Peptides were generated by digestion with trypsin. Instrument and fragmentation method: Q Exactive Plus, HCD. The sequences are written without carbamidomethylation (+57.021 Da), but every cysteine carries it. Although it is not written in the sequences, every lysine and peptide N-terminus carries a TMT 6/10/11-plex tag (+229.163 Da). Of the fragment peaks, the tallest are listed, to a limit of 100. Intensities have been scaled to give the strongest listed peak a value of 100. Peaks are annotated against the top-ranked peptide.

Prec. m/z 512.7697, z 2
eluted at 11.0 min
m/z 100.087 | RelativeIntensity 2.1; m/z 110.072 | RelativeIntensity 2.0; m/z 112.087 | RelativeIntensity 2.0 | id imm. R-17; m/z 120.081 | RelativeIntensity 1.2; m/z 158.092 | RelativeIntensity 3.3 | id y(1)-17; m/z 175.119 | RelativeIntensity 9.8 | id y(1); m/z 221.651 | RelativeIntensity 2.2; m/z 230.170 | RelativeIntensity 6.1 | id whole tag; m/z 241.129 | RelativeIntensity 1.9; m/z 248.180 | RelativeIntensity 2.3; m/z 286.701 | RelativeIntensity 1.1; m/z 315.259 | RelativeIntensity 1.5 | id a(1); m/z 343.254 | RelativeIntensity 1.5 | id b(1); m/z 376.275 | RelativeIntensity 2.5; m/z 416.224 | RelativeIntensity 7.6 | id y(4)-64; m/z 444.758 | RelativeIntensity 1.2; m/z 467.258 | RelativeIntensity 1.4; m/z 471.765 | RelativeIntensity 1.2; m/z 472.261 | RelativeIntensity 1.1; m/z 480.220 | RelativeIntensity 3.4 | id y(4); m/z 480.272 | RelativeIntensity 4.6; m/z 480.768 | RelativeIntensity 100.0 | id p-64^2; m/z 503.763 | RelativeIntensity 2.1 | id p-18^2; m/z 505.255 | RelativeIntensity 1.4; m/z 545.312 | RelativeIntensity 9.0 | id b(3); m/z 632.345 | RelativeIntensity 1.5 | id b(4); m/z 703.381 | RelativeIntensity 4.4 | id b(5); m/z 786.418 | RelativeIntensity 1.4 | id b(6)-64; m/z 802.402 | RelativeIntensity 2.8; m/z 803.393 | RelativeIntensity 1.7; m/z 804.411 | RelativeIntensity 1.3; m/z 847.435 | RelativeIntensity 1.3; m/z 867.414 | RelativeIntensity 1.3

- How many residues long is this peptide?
  7 residues long.

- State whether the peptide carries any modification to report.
  Yes, report oxidation on M6.

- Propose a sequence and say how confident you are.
  LSDSAM(+15.99)R
Probability: 0.99

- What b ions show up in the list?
  b1, b3, b4 and b5.